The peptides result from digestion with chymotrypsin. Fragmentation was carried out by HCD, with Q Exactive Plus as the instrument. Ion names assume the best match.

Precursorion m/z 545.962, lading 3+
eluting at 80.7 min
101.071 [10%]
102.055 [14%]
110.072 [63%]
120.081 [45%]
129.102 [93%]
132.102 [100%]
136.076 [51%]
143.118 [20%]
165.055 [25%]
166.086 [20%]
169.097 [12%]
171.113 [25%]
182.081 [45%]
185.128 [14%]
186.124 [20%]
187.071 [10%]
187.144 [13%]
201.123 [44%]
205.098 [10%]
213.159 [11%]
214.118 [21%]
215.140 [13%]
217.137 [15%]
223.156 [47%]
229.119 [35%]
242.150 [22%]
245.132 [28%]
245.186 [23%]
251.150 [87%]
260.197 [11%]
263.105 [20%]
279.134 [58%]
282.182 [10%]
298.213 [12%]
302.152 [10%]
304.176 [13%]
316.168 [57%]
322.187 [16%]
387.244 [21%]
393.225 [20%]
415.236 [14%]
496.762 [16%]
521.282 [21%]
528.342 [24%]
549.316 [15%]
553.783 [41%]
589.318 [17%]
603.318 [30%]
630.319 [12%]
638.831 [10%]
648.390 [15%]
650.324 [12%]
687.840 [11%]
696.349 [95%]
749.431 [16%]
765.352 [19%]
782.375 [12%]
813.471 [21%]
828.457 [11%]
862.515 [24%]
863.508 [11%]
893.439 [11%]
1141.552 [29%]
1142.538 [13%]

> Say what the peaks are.
y1 132.10
y2 245.19
b2 251.15
b3 322.19
b4 393.23
b5 521.28
b6 650.32
b7 765.35
b9++ 496.76
b10++ 553.78
b11++ 603.32
b12++ 638.83
b13++ 696.35
b3-H2O 304.18
b12-NH3++ 630.32
b13-NH3++ 687.84
a2 223.16
imm(Q) 101.07
imm(E) 102.06
imm(H) 110.07

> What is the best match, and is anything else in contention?
HLAAQEDKVNVADIL
Confidence in the match: firm, 99%
Other candidates: none close

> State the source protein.
Ankyrin-2 (ANK2, Q01484), residues 700 to 714.

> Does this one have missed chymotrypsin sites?
It contains 1, located after L2.